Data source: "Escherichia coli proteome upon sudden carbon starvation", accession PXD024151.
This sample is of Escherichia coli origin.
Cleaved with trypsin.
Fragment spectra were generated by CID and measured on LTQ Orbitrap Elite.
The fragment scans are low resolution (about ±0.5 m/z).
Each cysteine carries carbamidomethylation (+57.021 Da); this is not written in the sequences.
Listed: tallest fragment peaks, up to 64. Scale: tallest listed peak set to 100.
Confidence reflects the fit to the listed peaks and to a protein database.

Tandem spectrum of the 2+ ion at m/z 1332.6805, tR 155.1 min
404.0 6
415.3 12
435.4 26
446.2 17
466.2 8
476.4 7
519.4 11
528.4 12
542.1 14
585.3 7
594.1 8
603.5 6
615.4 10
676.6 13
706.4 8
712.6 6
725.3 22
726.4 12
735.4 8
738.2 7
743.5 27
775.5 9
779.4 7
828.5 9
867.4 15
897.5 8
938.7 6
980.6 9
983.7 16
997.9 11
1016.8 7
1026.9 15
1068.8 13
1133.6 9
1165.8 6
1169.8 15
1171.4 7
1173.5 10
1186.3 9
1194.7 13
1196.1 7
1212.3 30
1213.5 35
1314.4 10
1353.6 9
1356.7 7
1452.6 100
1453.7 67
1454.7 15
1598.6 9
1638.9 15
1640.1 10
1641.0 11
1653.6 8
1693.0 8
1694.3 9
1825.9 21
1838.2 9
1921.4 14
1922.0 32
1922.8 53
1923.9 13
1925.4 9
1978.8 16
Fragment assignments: 435.4 = y3 +FIR, 676.6 = y6 +AGL, 983.7 = y9 +GSY, 1169.8 = y10 +W, 1452.6 = y13 +PAD, 1638.9 = y14 +W, 1922.0 = y16 +PW, 1133.6 = y19++ +ESQ, 528.4 = b5, 615.4 = b6 +S, 743.5 = b7 +Q, 1825.9 = b16, 1016.8 = y17-H2O++, 1194.7 = b10-H2O, 1453.7 = y13 isotope, 1640.1 = y14 isotope
Likeliest peptide: ALLTESQPWWPADWGSYAGLFIR
Posterior probability: 0.90
Other candidates: -
Mods: none
Chemical formula: C128H178N30O33
Error: +11.0 ppm
Matched intensity: 41%
Protein match: Catalase-peroxidase 1 (katG1, Q7A978)
Residues: 80-102
Species: Escherichia coli